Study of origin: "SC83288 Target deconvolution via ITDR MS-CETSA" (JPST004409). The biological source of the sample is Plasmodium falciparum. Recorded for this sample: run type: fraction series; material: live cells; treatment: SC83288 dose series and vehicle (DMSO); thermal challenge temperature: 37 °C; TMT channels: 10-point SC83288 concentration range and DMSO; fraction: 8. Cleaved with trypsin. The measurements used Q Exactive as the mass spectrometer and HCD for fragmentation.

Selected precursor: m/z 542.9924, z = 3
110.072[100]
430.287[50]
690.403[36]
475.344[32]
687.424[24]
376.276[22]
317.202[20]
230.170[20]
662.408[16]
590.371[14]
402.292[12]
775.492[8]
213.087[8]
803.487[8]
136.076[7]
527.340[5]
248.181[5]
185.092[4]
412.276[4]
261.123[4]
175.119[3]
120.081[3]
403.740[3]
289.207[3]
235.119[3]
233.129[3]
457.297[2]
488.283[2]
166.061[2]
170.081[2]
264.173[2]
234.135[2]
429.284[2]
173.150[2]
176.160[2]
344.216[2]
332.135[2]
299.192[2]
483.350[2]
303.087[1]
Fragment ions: 376.276 (y1 +K(+229.16)), 475.344 (y2 +V), 590.371 (y3 +D), 687.424 (y4 +P), 344.216 (y4++), 317.202 (b1 +(+229.16)-S), 430.287 (b2 +I), 527.340 (b3 +P), 690.403 (b4 +Y), 803.487 (b5 +I), 403.740 (y5-H2O++), 412.276 (b2-H2O), 289.207 (a1), 402.292 (a2), 662.408 (a4), 775.492 (a5), 185.092 (PD-CO internal), 213.087 (PD internal), 233.129 (PY-CO internal), 235.119 (HP internal), 261.123 (PY internal), 110.072 (H immonium), 136.076 (Y immonium), 230.170 (intact tag)
Plausible peptides:
- (+229.16)-SIPYIHPDVK(+229.16) (0.99)
Modified residues: a TMT 6/10/11-plex tag on the N-terminus and a TMT 6/10/11-plex tag on K10
Formula: C71[13C]8H125N15[15N]2O19
Error: +0.4 ppm
Bond coverage: 9 of 9
Residues whose order the peaks leave open: none